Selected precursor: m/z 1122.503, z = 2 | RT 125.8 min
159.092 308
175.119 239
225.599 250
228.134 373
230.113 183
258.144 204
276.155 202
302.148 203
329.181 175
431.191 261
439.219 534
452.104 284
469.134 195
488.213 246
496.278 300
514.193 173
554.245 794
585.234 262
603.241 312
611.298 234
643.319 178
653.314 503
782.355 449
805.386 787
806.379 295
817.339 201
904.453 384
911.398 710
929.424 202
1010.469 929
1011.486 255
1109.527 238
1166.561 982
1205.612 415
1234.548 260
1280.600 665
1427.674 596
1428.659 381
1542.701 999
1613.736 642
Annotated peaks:
258.14  y2-18
276.16  y2
302.15  internal GPF
431.19  internal PFAD
439.22  y3
554.25  y4
653.31  y5
782.36  y6
817.34  b8
911.40  y7
929.42  y16^2+
1010.47  y8
1109.53  y9
1166.56  y10
1234.55  b12
1280.60  y11
1427.67  y12
1542.70  y13
1613.74  y14
Putative IDs:
#1 VN[Deamidated]DGPFADFNGVVEEVDYEK (95%)
PTMs: deamidation on N2 | Formula: C100H142N22O37 | Share of listed intensity explained: 61% | Bonds covered: 14 of 19 | Residues whose order the peaks leave open: V1-G4, P5-F6, E19-K20

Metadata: Protease used: trypsin. Fragmentation by HCD; spectra measured on Q Exactive HF.